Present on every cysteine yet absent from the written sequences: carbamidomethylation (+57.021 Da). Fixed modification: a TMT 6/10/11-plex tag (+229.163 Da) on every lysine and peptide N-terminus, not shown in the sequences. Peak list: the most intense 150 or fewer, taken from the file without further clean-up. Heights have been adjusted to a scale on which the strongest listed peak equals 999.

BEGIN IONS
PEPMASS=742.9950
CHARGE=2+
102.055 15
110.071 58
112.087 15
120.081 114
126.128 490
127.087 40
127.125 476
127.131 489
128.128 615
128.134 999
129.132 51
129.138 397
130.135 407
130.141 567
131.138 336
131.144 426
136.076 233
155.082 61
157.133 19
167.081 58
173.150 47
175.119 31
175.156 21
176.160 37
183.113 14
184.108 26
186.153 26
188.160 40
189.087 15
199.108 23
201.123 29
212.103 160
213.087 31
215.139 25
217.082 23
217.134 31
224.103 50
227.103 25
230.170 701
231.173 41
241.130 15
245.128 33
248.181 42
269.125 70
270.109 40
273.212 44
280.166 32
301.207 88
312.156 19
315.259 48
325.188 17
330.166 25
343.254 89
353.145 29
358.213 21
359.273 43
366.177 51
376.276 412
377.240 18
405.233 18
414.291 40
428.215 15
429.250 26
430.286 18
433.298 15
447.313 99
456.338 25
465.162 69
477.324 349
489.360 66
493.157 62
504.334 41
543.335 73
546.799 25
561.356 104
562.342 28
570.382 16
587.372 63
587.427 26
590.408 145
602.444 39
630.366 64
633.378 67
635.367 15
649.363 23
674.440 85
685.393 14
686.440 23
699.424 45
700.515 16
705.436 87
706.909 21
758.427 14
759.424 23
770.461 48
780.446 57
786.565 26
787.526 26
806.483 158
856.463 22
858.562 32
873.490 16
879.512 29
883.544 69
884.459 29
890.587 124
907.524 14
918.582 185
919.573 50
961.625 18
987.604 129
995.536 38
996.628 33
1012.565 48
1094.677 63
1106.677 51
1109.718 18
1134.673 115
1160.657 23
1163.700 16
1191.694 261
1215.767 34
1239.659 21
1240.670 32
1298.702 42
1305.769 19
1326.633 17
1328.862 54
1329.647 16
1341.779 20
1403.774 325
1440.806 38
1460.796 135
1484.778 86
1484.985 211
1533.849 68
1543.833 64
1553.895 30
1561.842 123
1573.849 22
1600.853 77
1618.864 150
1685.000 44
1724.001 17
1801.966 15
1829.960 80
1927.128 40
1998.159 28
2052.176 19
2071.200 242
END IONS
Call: LLNEALILK [strong, 90%]
Modifications: only the fixed ones
Chemical formula: C64[13C]8H127N13[15N]2O17
Mass error: +0.7 ppm
Cleavages seen: 8 of 8
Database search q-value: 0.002
Order not fixed by the main ion series: none
Peaks accounted for: tag reporter (128.134) | intact tag (230.170) | tag reporter (128.128) | tag reporter (130.141) | tag reporter (126.128) | tag reporter (127.131) | tag reporter (127.125) | tag reporter (131.144) | y1 (376.276) | tag reporter (130.135) | tag reporter (129.138) | tag reporter (131.138) | parent (1484.985) | b1 (343.254) | b6 (883.544) | y2 (489.360) | tag reporter (129.132) | a1 (315.259) | b5 (770.461) | b4 (699.424) | intact tag 13C (231.173) | y3 (602.444) | b7 (996.628) | y5 (786.565) | b2 (456.338) | b8 (1109.718) | b3 (570.382) | imm. E (102.055)

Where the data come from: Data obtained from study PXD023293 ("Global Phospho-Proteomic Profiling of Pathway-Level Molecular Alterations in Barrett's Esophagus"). Sample origin: Homo sapiens. Conditions of this sample: material: esophageal biopsy; multiplexed: Barrett's esophagus, paired adjacent normal and non-Barrett's control biopsies. Digestion: trypsin. Recorded on Q Exactive HF-X. The peak lists were processed by MaxQuant, which moves fragments of known charge to their 1+ m/z.